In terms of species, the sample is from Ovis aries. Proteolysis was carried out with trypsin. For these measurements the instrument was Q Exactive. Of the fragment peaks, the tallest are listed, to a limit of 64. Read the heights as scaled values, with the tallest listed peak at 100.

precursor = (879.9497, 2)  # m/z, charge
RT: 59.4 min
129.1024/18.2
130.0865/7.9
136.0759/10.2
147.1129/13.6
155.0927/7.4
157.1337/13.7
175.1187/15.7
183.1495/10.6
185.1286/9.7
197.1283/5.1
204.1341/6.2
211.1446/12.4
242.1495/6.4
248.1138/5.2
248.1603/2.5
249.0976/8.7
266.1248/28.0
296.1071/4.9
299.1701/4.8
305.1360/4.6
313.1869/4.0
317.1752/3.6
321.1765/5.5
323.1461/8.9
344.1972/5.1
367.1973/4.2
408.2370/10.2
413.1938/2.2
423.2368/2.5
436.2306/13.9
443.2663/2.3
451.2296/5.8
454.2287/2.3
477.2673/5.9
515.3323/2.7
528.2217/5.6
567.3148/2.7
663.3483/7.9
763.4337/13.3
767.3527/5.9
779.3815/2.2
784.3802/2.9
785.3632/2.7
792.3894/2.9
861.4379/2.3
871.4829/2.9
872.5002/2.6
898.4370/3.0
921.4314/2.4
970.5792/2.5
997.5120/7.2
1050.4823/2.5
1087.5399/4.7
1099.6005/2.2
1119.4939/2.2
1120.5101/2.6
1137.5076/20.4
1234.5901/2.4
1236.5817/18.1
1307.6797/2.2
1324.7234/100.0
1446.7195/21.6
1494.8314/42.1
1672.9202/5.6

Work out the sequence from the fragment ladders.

The precursor at m/z 879.9497, charge 2+, has a neutral mass of 1757.885 Da.

y fragments, read from the C-terminus, starting with one water and one proton (19.018):
y1 147.1129: +128.0951 = K
y2 248.1603: +101.0474 = T
y4 477.2673: +229.1070 = a mass that would fit Q + T
y5 663.3483: +186.0810 = W
y6 792.3894: +129.0411 = E
y7 921.4314: +129.0420 = E
y8 1050.4823: +129.0509 = E
y9 1137.5076: +87.0253 = S
y10 1236.5817: +99.0741 = V
y12 1446.7195: +210.1378 = a mass that would fit L/I + P
MH+ exceeds the last y ion by 312.17, corresponding to residues left unassigned

b series from the N-terminal end, starting value H+ (1.007):
b2 185.1286: +184.1213 = a mass that would fit A + L/I
b3 313.1869: +128.0583 = Q

Result: (184.1213 Da)Q(210.1378 Da)VSEEEW(229.1070 Da)TK, incomplete where a mass is shown.

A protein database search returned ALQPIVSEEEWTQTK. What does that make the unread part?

184.1213 Da is AL, whose residues add up to 184.121.
210.1378 Da is PI, whose residues add up to 210.137.
229.1070 Da is TQ, whose residues add up to 229.106.
The whole peptide comes to 1757.884 Da, against 1757.885 measured.

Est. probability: 0.99
Fragment ions: 147.1129: y1, 248.1603: y2, 477.2673: y4, 663.3483: y5, 792.3894: y6, 921.4314: y7, 1050.4823: y8, 1137.5076: y9, 1236.5817: y10, 1446.7195: y12, 185.1286: b2, 313.1869: b3, 129.1024: y1-H2O, 130.0865: y1-NH3, 1119.4939: y9-H2O, 779.3815: y13-NH3++, 157.1337: a2
Probably mixed in: AGHFDKEIVPVFVSSK/2 at m/z 880.48, with 266.1248: b3, 321.1765: y3, 413.1938: b4, 528.2217: b5, 567.3148: y5, 763.4337: y7, 785.3632: b7, 898.4370: b8, 997.5120: b9, 1494.8314: y13